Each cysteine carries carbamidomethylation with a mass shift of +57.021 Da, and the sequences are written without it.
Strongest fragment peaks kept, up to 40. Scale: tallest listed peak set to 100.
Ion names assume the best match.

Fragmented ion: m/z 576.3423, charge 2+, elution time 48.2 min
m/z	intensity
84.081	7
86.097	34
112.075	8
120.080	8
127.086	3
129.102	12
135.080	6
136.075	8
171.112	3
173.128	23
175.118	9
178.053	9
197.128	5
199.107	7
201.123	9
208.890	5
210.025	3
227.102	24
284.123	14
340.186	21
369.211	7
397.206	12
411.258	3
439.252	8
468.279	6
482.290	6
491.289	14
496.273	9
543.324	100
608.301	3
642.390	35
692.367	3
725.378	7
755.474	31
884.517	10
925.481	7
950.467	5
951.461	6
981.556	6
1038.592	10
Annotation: y(1) +R (175.12) | y(5) (543.32) | y(6) +V (642.39) | y(7) +L (755.47) | y(8) +E (884.52) | y(9)++ +P (491.29) | y(10) +G (1038.59) | b(2) +IG (171.11) | b(4) +PE (397.21) | a(4) (369.21) | int. VP (197.13) | int. PE-CO (199.11) | int. PE (227.10) | int. GPE (284.12) | int. PEL (340.19) | int. PELV (439.25) | L/I immonium (86.10)
ID: IGPELVPVATR - secure
Molecular formula: C52H90N14O15
Calculated mass: 1150.6710 Da
Mass error: -0.8 ppm
Bonds covered: 7 of 10
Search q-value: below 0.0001

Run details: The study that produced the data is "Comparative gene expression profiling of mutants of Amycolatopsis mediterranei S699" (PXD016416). Biological source: Amycolatopsis mediterranei S699. Sample conditions: material: cells. The proteins were cleaved with trypsin. Spectra were acquired on Q Exactive.